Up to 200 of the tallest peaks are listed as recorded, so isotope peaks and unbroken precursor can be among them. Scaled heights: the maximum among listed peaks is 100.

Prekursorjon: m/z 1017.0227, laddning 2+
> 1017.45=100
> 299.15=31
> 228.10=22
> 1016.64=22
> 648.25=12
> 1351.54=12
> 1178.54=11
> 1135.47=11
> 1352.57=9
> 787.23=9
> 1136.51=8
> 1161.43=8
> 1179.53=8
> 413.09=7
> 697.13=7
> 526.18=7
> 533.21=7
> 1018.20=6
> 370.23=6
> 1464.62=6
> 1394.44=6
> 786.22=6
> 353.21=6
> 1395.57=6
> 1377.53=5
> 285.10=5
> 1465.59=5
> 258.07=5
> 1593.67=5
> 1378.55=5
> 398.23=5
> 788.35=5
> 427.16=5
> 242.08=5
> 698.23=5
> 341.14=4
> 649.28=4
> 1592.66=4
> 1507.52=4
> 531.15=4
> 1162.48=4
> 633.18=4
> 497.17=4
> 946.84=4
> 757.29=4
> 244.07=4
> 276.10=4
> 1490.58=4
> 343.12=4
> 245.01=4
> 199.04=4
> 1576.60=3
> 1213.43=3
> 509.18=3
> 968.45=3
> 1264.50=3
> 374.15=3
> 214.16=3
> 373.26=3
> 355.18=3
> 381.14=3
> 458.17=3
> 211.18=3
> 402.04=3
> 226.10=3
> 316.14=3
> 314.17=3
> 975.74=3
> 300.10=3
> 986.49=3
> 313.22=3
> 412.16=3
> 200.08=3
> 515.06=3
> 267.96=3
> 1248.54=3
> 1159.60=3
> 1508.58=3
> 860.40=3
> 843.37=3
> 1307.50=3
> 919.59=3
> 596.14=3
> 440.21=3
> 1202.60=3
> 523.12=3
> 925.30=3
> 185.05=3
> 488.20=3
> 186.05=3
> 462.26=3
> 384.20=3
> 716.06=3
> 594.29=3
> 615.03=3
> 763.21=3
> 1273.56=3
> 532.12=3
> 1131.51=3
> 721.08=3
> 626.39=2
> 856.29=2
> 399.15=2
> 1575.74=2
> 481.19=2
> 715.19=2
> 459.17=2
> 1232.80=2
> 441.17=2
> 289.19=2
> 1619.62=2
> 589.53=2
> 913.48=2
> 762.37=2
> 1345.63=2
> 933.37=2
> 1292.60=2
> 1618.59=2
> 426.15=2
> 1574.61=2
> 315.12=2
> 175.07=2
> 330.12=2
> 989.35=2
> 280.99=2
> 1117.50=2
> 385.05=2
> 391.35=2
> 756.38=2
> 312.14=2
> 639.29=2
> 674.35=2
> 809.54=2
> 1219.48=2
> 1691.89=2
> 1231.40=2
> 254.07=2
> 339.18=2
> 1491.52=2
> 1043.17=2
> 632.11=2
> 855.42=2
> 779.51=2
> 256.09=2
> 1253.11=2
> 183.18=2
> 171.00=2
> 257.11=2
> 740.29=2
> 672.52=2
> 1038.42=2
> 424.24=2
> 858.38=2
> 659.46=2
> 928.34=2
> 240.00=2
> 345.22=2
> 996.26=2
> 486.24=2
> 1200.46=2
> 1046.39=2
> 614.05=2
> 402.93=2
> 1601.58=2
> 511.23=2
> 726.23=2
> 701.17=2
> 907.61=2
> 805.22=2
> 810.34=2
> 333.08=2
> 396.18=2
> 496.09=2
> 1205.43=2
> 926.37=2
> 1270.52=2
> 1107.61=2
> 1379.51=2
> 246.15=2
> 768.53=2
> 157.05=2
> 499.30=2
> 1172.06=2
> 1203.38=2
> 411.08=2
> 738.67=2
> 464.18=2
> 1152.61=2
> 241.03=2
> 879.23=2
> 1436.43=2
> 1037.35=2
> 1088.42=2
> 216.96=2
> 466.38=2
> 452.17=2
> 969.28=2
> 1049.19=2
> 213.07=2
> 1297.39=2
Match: INAVQISEPLYR(cit)DAWEK
Confidence in the match: 0.90
Calculated monoisotopic mass: 2032.0266 Da
Mass error: +2.1 ppm
Intensity explained: 18%
Cleavages seen: 12 of 16
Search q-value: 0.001
Protein match: Nebulin (NEB, P20929)
Observed mass: 2032.031 Da
Identified fragments:
| m/z | ion |
|---|---|
| 299.15 | b3+ |
| 228.10 | b2+ |
| 648.25 | y5+ |
| 1178.54 | y9+ |
| 1179.53 | y9+ isotope |
| 526.18 | b5+ |
| 533.21 | y4+ |
| 370.23 | a4+ |
| 258.07 | y2-H2O+ |
| 398.23 | b4+ |
| 649.28 | y5+ isotope |
| 276.10 | y2+ |
| 509.18 | b5-NH3+ |
| 968.45 | y7+ |
| 381.14 | b4-NH3+ |
| 1307.50 | y10+ |
| 462.26 | y3+ |
| 639.29 | b6+ |
| 855.42 | b8+ |
| 969.28 | y7+ isotope |

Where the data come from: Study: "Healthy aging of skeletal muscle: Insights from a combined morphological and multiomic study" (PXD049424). The biological source of the sample is Homo sapiens. Cleavage enzyme: trypsin. The instrument in this experiment was Orbitrap Fusion Lumos; ions were fragmented by HCD. Fragment tolerance: 0.5 m/z.